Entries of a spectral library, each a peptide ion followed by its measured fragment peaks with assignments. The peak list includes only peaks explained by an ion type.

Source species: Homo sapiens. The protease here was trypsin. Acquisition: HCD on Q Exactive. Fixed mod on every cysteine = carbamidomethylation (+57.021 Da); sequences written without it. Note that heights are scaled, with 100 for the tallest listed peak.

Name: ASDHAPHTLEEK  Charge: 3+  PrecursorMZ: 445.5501
<pre>
- (102.055,26) imm E
- (110.072,88) imm H
- (129.102,100) y1-H2O+
- (130.086,57) y1-NH3+
- (131.082,30) a2+
- (147.113,57) y1+
- (159.077,18) b2+
- (258.144,44) y2-H2O+
- (276.156,38) y2+
- (358.659,22) b7++
- (387.187,33) y3-H2O+
- (409.183,35) b8++
- (482.203,18) b5+
- (619.332,38) y5+
- (853.441,46) y7+
</pre>
How sure: 0.99

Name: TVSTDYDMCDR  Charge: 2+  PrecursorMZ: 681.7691
<pre>
- (136.076,4) imm Y
- (171.076,4) internal-ST-H2O
- (173.129,100) a2+
- (175.119,13) y1+
- (189.087,5) internal-ST
- (201.124,26) b2+
- (288.155,4) b3+
- (371.193,7) b4-H2O+
- (450.175,4) y3+
- (581.216,14) y4+
- (696.244,10) y5+
- (859.308,18) y6+
- (974.334,11) y7+
- (1075.379,6) y8+
- (1162.414,34) y9+
</pre>
How sure: 0.99